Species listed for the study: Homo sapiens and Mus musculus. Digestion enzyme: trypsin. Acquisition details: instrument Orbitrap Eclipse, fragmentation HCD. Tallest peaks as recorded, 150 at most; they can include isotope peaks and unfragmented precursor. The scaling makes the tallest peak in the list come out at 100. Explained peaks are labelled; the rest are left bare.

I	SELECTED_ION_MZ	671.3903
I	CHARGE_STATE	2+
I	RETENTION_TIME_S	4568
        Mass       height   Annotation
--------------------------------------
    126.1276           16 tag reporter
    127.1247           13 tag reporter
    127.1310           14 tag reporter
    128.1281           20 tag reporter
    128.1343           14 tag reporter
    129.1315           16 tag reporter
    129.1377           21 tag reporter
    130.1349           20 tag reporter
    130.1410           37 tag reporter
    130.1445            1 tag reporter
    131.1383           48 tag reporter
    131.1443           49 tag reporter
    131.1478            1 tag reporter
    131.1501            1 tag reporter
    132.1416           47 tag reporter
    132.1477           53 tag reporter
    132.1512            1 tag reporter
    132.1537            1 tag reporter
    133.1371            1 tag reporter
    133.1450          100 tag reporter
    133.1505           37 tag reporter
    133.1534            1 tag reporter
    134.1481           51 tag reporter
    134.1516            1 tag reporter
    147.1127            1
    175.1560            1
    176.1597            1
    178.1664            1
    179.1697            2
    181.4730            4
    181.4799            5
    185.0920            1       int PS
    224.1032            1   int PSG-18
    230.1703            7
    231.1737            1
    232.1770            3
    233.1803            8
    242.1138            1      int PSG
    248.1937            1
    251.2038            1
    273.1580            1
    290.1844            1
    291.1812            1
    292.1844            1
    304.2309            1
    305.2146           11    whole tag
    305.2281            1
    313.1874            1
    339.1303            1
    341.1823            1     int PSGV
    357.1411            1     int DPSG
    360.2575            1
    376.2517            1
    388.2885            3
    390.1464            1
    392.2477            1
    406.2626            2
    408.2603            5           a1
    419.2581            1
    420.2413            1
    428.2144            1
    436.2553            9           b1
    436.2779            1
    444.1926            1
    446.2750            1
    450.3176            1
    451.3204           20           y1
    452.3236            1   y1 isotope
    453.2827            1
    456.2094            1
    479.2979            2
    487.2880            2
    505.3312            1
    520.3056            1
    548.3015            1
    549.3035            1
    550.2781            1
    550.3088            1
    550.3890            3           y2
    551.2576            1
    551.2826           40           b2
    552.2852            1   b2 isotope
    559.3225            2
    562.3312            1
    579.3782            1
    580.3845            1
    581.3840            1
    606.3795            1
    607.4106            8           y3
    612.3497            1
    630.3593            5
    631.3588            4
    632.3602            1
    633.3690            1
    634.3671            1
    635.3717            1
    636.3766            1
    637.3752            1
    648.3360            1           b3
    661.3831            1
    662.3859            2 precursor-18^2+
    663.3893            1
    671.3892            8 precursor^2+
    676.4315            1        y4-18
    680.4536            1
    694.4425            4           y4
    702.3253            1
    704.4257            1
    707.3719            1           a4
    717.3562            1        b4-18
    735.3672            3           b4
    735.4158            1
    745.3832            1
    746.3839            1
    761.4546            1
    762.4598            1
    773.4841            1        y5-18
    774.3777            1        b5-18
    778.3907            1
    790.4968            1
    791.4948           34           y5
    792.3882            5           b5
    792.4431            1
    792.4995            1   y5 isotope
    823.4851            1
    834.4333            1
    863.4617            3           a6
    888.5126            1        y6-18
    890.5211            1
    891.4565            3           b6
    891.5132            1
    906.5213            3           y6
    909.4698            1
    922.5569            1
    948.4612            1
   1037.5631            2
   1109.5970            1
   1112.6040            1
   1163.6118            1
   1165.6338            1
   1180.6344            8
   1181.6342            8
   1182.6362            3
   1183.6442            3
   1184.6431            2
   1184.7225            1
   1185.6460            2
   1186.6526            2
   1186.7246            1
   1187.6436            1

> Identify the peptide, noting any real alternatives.
(tmtpro)-MDPSGVK(tmtpro) - firm, 99%

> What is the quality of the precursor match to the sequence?
By calculation the m/z is 671.3882, which means an error of +3.1 ppm.

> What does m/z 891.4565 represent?
That peak, m/z 891.4565, is b6: the first 6 residues (MDPSGV), charge 1+.

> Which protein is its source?
Spectrin alpha chain, non-erythrocytic 1 (SPTAN1, Q13813, Homo sapiens), residues 1 to 7 (not unique: other genes encoding it, 1).